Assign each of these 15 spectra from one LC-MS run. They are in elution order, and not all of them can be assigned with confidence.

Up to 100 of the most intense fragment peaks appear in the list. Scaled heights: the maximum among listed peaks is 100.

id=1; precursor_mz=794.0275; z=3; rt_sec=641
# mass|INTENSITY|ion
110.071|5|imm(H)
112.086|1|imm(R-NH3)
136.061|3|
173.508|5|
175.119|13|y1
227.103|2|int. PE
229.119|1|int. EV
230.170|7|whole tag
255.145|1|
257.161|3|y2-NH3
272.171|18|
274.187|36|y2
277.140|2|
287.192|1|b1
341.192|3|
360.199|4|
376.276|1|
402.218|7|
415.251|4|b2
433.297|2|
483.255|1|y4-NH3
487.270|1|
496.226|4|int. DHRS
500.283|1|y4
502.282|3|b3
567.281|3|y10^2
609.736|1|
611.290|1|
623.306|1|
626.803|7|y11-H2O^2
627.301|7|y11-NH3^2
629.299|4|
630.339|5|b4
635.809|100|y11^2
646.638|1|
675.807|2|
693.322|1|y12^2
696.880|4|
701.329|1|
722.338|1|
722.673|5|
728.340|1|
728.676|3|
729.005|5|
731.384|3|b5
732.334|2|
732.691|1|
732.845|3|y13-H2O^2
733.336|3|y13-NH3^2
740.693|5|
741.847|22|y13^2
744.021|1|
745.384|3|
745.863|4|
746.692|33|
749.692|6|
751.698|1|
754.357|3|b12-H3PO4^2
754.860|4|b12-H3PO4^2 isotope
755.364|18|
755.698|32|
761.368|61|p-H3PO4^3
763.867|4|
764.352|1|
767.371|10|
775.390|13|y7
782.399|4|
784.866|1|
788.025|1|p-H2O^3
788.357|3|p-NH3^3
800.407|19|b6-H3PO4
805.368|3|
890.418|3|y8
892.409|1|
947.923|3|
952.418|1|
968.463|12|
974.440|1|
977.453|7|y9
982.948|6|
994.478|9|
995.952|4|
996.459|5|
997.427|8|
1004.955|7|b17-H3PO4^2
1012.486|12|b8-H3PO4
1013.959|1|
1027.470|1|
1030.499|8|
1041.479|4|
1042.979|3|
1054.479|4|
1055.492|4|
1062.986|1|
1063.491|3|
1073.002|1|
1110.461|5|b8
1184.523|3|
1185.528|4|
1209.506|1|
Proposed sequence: (+229.16)-GQSQTS(+79.97)PDHRSDTSSPEVR
Est. probability: 0.98
Molecular formula: C89[13C]4H152N30[15N]O40P

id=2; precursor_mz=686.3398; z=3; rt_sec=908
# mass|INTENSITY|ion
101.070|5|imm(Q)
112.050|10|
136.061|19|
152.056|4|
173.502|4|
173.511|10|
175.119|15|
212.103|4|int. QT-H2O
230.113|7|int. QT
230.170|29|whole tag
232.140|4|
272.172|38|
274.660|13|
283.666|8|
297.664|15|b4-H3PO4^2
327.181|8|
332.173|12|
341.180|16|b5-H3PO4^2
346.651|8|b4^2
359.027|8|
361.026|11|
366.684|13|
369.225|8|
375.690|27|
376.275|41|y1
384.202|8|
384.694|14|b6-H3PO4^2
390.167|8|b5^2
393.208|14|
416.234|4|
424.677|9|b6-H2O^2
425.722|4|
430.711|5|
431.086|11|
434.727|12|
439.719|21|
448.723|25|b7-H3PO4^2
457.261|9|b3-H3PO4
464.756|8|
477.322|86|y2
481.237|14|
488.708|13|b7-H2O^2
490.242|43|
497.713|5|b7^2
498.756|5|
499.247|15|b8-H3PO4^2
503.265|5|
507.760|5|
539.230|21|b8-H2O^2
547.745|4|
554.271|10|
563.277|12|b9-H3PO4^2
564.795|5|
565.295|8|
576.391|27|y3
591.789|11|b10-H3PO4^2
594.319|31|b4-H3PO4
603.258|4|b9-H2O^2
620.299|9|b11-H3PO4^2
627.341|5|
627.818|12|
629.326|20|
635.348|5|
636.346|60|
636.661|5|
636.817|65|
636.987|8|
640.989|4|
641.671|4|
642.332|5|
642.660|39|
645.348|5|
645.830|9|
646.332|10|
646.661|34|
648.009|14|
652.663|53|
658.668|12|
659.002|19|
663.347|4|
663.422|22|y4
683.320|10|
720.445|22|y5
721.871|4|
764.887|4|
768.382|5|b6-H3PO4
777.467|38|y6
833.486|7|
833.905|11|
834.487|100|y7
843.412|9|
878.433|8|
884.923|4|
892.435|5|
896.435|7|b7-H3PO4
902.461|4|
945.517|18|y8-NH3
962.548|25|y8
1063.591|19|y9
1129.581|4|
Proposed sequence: (+229.16)-ASS(+79.97)HSSQTQGGGSVTK(+229.16)
Est. probability: 0.65
Other contenders: (+229.16)-AS(+79.97)SHSSQTQGGGSVTK(+229.16), probability 0.30
Same sequence; the site is what is uncertain.

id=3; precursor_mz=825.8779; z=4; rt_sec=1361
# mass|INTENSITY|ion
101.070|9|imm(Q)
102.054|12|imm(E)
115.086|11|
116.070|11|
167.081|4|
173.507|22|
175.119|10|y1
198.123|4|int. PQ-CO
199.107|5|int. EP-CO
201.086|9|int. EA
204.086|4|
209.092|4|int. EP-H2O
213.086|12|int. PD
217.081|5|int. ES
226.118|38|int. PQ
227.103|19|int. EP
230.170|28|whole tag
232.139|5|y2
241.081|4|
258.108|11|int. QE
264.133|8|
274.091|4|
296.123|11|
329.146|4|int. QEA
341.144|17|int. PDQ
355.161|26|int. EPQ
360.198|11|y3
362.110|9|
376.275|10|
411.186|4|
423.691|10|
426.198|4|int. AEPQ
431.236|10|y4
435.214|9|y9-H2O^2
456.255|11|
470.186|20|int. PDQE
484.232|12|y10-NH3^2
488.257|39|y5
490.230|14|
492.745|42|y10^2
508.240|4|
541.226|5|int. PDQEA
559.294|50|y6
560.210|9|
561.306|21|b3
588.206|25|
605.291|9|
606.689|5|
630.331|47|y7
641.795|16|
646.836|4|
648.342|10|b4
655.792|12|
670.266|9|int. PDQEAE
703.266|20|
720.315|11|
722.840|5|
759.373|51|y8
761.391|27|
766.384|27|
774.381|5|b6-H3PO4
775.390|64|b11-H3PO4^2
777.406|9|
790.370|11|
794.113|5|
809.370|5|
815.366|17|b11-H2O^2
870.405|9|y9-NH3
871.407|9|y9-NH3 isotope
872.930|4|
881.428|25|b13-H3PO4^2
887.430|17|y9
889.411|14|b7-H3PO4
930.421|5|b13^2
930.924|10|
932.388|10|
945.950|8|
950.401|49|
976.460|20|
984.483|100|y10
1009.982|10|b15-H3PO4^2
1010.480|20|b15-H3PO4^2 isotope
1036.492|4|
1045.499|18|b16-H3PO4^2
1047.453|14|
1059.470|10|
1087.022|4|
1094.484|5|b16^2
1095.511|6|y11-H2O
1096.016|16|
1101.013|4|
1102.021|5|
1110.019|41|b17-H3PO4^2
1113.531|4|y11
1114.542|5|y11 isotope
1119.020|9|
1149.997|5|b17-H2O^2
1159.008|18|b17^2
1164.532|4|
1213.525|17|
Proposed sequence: (+229.16)-TTESGS(+79.97)DSESK(+229.16)PDQEAEPQEAAGAQGR
Est. probability: 0.60
Other contenders: (+229.16)-TTES(+79.97)GSDSESK(+229.16)PDQEAEPQEAAGAQGR, probability 0.20; (+229.16)-TTESGSDS(+79.97)ESK(+229.16)PDQEAEPQEAAGAQGR, probability 0.10; (+229.16)-TTESGSDSES(+79.97)K(+229.16)PDQEAEPQEAAGAQGR, probability 0.05
Same sequence; the site is what is uncertain.

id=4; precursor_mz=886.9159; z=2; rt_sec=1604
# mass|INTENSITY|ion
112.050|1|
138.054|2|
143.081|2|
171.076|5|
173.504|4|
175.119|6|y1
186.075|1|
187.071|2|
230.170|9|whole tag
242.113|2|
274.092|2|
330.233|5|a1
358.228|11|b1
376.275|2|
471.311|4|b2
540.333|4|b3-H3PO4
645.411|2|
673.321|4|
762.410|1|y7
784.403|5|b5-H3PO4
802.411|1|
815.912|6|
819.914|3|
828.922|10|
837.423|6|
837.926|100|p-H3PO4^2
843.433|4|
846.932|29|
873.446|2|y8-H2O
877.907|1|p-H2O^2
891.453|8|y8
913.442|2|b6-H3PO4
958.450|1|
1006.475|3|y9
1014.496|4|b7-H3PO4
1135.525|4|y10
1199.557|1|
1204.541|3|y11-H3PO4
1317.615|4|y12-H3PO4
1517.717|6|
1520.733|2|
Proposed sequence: (+229.16)-QLS(+79.97)EDETTTQGVR
Est. probability: 0.99
Molecular formula: C66[13C]4H119N19[15N]O31P

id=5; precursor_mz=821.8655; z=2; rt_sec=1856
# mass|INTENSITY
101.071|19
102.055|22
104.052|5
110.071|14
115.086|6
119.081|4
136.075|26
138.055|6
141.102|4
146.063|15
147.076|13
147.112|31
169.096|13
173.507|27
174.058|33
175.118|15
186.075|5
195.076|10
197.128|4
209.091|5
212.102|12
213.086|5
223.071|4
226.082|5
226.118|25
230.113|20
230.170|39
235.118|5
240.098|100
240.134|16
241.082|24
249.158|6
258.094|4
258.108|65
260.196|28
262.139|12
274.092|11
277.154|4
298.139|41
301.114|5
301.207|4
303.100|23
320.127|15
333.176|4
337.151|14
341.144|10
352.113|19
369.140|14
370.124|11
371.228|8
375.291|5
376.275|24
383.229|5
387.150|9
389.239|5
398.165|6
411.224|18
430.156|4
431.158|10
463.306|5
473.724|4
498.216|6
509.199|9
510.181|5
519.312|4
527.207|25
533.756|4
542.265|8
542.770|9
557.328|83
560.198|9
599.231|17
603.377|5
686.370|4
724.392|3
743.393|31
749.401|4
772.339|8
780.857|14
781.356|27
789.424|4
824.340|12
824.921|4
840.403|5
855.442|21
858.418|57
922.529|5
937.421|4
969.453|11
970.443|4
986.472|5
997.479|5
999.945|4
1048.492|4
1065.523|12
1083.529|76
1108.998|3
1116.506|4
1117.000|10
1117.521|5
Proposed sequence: not identified

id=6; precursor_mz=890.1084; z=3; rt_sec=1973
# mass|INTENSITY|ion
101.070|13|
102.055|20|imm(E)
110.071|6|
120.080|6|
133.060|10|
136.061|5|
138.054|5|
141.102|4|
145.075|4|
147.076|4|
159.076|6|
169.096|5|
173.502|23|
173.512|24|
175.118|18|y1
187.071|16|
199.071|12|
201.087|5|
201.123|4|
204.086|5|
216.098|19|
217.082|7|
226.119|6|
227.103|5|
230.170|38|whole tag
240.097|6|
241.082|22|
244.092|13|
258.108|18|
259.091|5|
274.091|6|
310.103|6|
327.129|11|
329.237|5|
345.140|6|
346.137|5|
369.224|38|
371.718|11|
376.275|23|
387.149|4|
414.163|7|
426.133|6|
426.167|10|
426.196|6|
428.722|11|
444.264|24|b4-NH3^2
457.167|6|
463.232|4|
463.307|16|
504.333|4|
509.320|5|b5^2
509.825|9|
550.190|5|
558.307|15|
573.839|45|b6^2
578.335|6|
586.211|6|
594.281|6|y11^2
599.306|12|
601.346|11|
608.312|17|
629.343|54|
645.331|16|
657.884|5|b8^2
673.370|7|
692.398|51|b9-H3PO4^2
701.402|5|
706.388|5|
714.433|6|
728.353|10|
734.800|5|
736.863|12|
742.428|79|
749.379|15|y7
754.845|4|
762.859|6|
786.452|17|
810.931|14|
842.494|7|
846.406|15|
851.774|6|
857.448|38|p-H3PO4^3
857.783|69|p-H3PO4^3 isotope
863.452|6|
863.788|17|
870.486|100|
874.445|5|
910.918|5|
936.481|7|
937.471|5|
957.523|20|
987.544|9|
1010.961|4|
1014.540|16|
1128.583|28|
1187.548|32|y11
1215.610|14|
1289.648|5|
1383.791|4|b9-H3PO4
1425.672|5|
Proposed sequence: (+229.16)-DTTK(+229.16)LEPAS(+79.97)PPEDTSAEVSR
Est. probability: 0.90
Molecular formula: C104[13C]8H185N26[15N]2O44P

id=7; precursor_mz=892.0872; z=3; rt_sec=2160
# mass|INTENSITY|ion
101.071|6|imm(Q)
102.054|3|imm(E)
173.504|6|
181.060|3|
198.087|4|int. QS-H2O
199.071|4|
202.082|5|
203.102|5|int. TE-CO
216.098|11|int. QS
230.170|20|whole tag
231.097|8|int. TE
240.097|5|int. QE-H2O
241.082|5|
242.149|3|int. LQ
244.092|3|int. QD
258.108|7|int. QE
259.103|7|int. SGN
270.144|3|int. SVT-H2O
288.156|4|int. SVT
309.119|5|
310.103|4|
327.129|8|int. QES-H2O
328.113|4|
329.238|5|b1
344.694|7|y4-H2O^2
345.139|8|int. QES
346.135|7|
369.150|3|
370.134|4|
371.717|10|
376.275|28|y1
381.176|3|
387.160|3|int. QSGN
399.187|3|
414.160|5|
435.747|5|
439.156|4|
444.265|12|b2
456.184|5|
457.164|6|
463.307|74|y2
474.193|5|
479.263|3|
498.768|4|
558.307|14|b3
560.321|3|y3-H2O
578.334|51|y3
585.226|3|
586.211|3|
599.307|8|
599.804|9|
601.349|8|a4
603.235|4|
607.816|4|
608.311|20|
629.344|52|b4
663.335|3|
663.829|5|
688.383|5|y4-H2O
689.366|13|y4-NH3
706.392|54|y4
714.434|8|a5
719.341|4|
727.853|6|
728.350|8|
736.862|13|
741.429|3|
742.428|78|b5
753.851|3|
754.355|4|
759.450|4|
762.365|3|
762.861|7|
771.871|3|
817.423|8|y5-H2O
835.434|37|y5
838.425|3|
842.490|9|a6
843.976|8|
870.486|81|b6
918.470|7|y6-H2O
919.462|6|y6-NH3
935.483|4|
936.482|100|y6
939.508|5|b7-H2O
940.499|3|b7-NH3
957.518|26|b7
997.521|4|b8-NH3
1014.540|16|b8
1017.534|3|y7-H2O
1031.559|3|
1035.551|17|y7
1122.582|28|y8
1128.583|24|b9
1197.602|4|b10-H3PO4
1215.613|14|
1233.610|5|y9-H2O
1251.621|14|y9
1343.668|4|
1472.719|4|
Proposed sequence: (+229.16)-VDNALQSGNS(+79.97)QESVTEQDSK(+229.16)
Est. probability: 0.70
Other contenders: (+229.16)-VDNALQSGNSQES(+79.97)VTEQDSK(+229.16), probability 0.25
Same sequence; the site is what is uncertain.

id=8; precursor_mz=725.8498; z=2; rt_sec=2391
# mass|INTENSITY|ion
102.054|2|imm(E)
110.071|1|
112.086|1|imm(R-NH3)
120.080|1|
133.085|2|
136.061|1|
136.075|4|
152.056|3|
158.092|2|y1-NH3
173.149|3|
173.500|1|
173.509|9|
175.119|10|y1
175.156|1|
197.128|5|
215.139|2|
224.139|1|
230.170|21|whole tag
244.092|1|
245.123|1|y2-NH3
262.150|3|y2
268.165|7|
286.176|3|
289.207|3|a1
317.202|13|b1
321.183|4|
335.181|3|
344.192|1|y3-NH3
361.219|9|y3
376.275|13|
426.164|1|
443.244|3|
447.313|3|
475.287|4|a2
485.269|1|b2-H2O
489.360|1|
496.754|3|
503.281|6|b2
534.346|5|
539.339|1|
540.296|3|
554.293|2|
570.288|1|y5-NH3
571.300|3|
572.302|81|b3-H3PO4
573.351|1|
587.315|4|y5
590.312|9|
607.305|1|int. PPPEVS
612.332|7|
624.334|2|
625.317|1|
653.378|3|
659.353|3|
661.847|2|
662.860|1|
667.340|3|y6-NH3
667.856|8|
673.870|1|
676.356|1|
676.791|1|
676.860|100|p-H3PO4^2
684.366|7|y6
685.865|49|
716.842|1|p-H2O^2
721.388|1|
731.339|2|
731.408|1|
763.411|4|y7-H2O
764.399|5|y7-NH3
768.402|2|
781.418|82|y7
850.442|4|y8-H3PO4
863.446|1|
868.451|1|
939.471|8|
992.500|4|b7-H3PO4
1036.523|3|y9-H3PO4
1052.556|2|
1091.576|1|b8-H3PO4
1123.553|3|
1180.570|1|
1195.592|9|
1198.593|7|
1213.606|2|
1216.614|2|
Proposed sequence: (+229.16)-SWS(+79.97)PPPEVSR
Est. probability: 0.99
Molecular formula: C59[13C]4H97N15[15N]O21P

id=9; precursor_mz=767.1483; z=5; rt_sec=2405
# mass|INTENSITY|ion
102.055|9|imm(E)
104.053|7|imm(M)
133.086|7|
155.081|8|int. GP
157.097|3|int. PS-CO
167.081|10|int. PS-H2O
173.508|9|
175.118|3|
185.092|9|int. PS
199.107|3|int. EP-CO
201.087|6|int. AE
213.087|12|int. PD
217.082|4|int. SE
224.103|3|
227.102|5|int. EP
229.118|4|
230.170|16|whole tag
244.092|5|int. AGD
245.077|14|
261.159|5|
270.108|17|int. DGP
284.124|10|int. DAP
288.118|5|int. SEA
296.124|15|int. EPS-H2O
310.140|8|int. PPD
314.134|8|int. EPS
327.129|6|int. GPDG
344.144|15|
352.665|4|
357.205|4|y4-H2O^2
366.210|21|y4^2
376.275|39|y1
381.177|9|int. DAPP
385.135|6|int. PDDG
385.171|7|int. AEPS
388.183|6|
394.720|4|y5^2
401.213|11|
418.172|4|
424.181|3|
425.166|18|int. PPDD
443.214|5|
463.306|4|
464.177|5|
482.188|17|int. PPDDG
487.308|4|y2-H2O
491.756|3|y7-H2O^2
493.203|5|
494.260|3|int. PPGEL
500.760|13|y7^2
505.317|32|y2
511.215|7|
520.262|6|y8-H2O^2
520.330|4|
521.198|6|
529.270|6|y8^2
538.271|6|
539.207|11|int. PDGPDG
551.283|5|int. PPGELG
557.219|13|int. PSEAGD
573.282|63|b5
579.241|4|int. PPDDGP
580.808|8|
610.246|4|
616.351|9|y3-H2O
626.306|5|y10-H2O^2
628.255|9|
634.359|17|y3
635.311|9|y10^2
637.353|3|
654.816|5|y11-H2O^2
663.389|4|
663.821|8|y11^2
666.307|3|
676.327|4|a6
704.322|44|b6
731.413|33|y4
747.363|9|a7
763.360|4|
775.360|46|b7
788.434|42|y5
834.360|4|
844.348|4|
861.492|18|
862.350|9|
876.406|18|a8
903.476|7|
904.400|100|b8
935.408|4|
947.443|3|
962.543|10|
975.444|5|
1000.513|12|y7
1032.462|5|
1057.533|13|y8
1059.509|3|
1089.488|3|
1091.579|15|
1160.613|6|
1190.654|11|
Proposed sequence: (+229.16)-GGGGDMAEPSEAGDAPPDDGPPGELGPDGPDGPEEK(+229.16)
Est. probability: 0.90
Molecular formula: C154[13C]8H245N39[15N]2O64S

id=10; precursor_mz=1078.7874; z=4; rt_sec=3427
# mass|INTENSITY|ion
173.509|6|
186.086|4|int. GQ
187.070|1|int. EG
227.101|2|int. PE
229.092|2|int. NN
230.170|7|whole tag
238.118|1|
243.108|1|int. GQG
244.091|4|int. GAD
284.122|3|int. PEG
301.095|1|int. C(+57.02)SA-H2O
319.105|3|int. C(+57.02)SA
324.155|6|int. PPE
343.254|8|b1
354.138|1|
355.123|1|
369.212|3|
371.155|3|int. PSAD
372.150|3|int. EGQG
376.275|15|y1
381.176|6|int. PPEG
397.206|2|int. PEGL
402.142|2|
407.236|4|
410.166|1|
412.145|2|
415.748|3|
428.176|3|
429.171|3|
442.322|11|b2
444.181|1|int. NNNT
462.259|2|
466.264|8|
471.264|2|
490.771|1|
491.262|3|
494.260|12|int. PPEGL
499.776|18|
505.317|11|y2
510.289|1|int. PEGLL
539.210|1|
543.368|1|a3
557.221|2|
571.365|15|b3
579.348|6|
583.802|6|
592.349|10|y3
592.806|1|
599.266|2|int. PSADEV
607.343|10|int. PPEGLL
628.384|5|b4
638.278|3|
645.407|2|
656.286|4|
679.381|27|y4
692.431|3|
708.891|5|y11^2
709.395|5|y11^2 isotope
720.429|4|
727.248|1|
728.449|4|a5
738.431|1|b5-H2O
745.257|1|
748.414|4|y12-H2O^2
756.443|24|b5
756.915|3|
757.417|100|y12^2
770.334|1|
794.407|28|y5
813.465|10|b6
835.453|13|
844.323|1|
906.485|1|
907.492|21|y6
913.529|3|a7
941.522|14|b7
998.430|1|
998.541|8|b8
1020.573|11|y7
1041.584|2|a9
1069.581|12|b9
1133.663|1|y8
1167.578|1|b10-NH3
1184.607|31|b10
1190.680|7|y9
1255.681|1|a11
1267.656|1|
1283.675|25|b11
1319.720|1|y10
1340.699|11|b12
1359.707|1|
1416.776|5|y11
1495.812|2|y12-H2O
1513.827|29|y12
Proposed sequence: (+229.16)-IVEGQGQGADVGPSADEVNNNTC(+57.02)SAVPPEGLLLDSSEK(+229.16)
Est. probability: 0.99
Molecular formula: C175[13C]8H297N47[15N]2O68S

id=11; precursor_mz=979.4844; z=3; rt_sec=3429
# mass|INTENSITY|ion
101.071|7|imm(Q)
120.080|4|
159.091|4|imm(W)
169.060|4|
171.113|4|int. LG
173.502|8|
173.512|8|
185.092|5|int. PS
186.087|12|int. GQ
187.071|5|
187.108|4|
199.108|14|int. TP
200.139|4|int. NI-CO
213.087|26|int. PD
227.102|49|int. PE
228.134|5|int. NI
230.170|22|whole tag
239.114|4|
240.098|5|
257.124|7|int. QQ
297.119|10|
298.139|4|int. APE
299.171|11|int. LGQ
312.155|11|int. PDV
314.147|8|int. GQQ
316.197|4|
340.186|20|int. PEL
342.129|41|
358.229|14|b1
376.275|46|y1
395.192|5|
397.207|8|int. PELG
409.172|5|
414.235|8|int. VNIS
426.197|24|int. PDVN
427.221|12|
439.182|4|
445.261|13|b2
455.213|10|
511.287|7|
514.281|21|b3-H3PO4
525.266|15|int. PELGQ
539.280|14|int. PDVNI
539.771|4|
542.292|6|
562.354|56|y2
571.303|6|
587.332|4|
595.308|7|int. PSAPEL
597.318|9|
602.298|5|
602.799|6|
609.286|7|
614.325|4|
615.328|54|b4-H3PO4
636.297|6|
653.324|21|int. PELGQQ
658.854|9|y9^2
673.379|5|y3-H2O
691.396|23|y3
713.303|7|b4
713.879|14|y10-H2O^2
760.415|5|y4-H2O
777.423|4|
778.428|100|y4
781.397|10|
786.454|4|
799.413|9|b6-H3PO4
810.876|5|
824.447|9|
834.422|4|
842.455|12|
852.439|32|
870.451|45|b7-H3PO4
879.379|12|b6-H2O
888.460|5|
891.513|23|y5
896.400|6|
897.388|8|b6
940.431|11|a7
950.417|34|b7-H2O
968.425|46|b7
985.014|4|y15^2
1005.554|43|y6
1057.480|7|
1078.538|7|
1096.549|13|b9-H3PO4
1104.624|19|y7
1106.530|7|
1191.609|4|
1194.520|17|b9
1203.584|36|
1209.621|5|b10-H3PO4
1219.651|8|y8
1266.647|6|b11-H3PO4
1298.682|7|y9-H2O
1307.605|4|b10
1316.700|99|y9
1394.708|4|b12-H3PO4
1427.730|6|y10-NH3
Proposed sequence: (+229.16)-QSS(+79.97)TPSAPELGQQPDVNISEWK(+229.16)
Est. probability: 0.65
Other contenders: (+229.16)-QSST(+79.97)PSAPELGQQPDVNISEWK(+229.16), probability 0.30
Same sequence; the site is what is uncertain.

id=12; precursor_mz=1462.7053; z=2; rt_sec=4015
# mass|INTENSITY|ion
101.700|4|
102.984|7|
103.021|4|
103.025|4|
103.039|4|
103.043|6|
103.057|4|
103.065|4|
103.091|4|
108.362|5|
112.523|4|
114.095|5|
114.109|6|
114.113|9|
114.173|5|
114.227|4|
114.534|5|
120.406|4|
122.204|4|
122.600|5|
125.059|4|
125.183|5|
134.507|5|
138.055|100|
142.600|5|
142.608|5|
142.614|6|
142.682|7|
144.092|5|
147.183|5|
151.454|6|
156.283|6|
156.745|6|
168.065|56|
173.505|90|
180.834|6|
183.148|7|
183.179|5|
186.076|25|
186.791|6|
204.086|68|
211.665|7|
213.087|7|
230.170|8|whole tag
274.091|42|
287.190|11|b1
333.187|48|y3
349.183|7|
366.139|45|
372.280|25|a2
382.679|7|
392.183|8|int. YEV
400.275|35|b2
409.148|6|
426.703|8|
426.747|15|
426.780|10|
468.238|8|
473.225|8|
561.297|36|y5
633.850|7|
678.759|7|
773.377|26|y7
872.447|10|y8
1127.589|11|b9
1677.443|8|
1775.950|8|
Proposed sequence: (+229.16)-GLPSNNSLDFLDEEYEVPDLDGTR
Est. probability: 0.90
Molecular formula: C124[13C]4H195N30[15N]O47

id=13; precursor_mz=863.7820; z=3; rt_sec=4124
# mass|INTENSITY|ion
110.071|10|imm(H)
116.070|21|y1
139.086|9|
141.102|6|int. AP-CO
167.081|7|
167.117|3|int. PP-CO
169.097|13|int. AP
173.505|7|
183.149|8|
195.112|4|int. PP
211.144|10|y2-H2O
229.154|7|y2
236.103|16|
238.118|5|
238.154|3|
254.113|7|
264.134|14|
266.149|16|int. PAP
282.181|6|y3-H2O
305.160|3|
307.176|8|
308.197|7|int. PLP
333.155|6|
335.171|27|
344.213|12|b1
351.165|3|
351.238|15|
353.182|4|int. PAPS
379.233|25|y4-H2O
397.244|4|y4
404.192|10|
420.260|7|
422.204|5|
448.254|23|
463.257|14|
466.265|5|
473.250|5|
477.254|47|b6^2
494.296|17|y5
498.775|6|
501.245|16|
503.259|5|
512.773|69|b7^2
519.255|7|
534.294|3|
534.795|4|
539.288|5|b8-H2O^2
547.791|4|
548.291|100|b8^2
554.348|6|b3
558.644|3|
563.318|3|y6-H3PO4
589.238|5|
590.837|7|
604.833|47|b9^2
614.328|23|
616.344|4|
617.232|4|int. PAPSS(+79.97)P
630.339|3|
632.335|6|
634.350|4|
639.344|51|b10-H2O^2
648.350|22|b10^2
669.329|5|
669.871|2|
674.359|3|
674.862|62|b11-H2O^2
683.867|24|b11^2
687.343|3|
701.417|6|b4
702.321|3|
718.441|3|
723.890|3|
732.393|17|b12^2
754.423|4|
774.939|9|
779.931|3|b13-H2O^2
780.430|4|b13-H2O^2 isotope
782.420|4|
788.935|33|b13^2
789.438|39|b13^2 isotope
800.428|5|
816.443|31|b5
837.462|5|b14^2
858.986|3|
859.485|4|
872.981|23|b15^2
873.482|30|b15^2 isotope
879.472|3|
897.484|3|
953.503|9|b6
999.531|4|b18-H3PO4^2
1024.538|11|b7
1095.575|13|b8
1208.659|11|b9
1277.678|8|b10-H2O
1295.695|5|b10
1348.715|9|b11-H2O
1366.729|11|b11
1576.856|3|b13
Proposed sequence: (+229.16)-NPLFDHAALSAPLPAPSS(+79.97)PPALP
Est. probability: 0.85
Other contenders: (+229.16)-NPLFDHAALSAPLPAPS(+79.97)SPPALP, probability 0.15
Same sequence; the site is what is uncertain.
Molecular formula: C114[13C]4H183N27[15N]O35P

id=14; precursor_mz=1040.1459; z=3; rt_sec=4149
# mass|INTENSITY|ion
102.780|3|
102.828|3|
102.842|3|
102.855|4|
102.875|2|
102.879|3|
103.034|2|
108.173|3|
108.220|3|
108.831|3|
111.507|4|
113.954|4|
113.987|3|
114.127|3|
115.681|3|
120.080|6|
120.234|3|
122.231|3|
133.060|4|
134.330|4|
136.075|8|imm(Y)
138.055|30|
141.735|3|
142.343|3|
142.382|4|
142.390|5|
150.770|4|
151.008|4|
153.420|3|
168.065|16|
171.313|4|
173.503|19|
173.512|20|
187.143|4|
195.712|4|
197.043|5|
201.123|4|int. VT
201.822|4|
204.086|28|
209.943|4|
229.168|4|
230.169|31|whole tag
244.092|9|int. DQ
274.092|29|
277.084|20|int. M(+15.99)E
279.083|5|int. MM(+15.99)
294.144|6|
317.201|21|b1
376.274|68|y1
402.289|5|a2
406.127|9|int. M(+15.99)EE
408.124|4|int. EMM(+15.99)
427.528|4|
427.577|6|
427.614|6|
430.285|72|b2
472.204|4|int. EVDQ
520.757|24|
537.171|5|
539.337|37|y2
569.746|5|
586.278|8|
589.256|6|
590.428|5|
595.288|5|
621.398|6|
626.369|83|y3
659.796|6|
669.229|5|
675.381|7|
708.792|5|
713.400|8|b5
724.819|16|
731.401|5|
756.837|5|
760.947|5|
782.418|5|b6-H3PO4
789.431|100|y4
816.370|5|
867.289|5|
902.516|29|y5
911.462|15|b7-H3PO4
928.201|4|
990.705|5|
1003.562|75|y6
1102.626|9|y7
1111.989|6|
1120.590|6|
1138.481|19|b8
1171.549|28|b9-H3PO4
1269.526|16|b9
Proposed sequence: (+229.16)-SLPGES(+79.97)EEMM(+15.99)EEVDQVTLYSYK(+229.16)
Est. probability: 0.99
Molecular formula: C126[13C]8H211N26[15N]2O50PS2

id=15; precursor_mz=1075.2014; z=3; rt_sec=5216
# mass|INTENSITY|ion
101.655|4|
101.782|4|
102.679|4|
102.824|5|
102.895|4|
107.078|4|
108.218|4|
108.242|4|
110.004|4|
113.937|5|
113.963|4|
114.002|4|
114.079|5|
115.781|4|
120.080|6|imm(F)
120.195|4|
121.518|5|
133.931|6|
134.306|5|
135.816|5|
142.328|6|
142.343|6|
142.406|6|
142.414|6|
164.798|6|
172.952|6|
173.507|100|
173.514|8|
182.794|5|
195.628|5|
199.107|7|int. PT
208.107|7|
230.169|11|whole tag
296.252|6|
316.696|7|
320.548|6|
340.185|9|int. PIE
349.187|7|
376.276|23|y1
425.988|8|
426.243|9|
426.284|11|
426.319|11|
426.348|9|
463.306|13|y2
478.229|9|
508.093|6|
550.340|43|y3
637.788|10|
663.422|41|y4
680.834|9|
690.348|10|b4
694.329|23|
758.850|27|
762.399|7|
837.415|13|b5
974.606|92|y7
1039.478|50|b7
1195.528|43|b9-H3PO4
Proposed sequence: (+229.16)-ETETFSDSS(+79.97)PIEIIDEFPTLISSK(+229.16)
Est. probability: 0.75
Other contenders: (+229.16)-ETETFSDS(+79.97)SPIEIIDEFPTLISSK(+229.16), probability 0.15
Same sequence; the site is what is uncertain.

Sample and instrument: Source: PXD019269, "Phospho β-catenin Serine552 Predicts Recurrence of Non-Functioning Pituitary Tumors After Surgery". The biological material was derived from Homo sapiens. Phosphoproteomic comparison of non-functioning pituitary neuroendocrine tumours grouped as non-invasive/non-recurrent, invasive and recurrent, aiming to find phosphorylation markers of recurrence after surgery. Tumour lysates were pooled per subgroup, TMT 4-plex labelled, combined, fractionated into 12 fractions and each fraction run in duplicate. SDS lysis of frozen tumour tissue, pooling per subgroup, trypsin digestion, TMT 4-plex labelling, basic pH RP fractionation into 12 fractions, TiO2 phosphopeptide enrichment; nanoLC-MS/MS on Orbitrap Fusion/Velos, HCD, data-dependent. Experimental condition: material: pituitary tumour tissue; clinical group: non-functioning pituitary tumour; extract: TiO2 phosphopeptide enrichment; tmt channels: non-invasive/non-recurrent (126), invasive (127, 129), recurrent (130); fraction: bRPLC fraction 12. The digest was prepared with trypsin. Peptide fragmentation: HCD.